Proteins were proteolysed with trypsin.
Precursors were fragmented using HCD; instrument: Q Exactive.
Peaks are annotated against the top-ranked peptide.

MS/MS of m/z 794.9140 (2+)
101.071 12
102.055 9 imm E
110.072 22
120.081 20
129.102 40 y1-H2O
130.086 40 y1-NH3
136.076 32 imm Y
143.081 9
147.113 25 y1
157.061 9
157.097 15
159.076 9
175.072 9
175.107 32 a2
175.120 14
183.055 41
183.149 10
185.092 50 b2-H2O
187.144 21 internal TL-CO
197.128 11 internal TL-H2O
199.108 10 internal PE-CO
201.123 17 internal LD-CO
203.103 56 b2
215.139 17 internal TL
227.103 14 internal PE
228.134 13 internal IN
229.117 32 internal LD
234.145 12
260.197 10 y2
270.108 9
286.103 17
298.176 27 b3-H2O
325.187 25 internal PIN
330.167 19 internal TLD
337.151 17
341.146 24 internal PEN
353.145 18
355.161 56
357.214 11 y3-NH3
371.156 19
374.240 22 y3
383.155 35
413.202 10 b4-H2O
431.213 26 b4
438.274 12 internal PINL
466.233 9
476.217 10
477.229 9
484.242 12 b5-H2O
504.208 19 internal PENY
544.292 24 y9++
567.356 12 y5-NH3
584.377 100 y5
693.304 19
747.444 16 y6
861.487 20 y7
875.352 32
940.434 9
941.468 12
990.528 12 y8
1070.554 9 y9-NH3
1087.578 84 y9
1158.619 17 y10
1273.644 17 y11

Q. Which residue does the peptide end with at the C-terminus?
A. The residue is lysine (K).

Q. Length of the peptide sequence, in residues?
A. Peptide length = 14 residues.

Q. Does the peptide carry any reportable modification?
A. Negative.

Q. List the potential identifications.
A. TTLDAPENYPINLK
Probability correct: 0.99

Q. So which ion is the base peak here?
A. The ion y5 accounts for m/z 584.377: the last 5 residues (PINLK), charge 1+.

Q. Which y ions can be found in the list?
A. y1, y2, y3, y5, y6, y7, y8, y9, y10 and y11.

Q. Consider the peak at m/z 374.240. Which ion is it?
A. Ion y3 is the peak at m/z 374.240: the last 3 residues (NLK), charge 1+.